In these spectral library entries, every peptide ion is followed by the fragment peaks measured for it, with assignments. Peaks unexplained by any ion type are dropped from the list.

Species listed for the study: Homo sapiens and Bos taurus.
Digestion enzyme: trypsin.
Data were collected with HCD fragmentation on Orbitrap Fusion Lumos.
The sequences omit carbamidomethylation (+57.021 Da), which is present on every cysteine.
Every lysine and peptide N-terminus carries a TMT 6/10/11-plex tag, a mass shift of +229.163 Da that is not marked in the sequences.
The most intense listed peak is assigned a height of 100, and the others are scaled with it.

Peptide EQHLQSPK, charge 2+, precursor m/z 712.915
110.071	7	imm H
230.170	100	whole tag
331.217	33	a1
359.212	68	b1
376.275	36	y1
459.275	14	a2
473.328	83	y2
487.271	64	b2
560.359	31	y3
596.335	44	a3
624.329	64	b3
670.410	7	y4-H2O
671.392	13	y4-NH3
688.417	25	y4
709.417	11	a4
737.414	31	b4
801.502	26	y5
837.475	9	a5
865.471	33	b5
924.510	11	a6
934.491	8	b6-H2O
938.560	13	y6
952.502	25	b6
Probability: 99%

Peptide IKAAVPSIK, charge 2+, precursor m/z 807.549
230.170	78	whole tag
315.259	15	a1
343.254	27	b1
376.276	47	y1
421.797	8	b4++
471.331	7	b5++
489.360	13	y2
636.426	9	y8++
672.517	14	a2
673.444	100	y4
700.512	26	b2
743.554	6	a3
771.550	31	b3
772.512	11	y5
814.592	14	a4
842.587	76	b4
843.548	9	y6
913.660	26	a5
914.587	13	y7
941.655	82	b5
1125.740	10	b7
1238.824	6	b8
1239.833	8	b8 iso1
1271.846	8	y8
1272.851	8	y8 iso1
Probability: 99%

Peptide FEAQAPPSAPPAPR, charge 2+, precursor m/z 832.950
230.170	100	whole tag
255.145	7	y2-NH3
272.172	8	y2
349.243	15	a1
377.238	31	b1
478.286	12	a2
506.281	33	b2
520.288	14	y5-NH3
537.314	21	y5
577.318	17	b3
677.382	24	a4
705.377	43	b4
776.414	30	b5
873.467	8	b6
889.490	34	y9
960.528	13	y10
1159.622	8	y12
Probability: 99%